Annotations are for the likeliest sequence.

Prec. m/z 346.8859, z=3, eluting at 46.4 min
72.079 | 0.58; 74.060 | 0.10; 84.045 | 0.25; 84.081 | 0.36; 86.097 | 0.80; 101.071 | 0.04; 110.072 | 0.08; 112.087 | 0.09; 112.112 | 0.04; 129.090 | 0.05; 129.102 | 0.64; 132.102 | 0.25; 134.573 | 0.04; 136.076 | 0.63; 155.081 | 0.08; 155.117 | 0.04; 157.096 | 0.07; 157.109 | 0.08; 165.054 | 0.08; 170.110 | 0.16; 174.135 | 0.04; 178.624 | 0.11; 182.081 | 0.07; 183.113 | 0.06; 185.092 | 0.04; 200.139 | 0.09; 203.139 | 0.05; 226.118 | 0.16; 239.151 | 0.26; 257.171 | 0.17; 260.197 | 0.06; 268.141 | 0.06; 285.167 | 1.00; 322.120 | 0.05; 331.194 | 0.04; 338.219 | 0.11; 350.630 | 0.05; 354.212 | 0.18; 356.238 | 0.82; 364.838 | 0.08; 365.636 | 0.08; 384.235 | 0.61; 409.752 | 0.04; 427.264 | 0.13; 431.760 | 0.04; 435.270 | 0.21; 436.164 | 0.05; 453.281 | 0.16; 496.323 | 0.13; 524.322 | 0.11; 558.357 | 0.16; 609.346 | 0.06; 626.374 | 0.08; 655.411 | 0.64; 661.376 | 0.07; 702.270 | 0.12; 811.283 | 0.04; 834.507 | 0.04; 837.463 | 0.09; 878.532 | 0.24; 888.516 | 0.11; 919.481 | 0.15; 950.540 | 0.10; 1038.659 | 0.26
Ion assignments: [(132.102, "y1+ +L"), (203.139, "y2+ +A"), (558.357, "y6+"), (655.411, "y7+ +P"), (285.167, "b2+ +RQ"), (384.235, "b3+ +V"), (609.346, "b6+ +PGA"), (268.141, "b2-NH3+"), (134.573, "b2-NH3++"), (409.752, "b8-H2O++"), (257.171, "a2+"), (356.238, "a3+"), (155.081, "internal PG"), (200.139, "internal AK"), (226.118, "internal PGA"), (354.212, "internal PGAK"), (453.281, "internal PGAKV"), (524.322, "internal PGAKVA"), (72.079, "imm V"), (84.045, "imm Q-NH3"), (84.081, "imm K-NH3"), (86.097, "imm L/I"), (101.071, "imm Q"), (112.087, "imm R-NH3")]
Interpretation: RQVPGAKVAL
Est. probability: 99%
Mods: none
Formula: C46H83N15O12
Theoretical neutral mass: 1037.6346 Da
Precursor error: +1.3 ppm
Share of listed intensity explained: 58%
Protein's organism: Homo sapiens
Neutral mass: 1037.636 Da

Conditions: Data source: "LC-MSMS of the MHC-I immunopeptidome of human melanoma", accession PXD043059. The origin of the sample is Homo sapiens. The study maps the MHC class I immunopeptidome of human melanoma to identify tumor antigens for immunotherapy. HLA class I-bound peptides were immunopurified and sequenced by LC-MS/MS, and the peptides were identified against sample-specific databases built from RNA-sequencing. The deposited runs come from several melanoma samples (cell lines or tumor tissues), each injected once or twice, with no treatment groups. Recorded for this sample: extract: MHC class I immunoprecipitated peptides. No protease was added before measurement. Instrument for these spectra: orbitrap.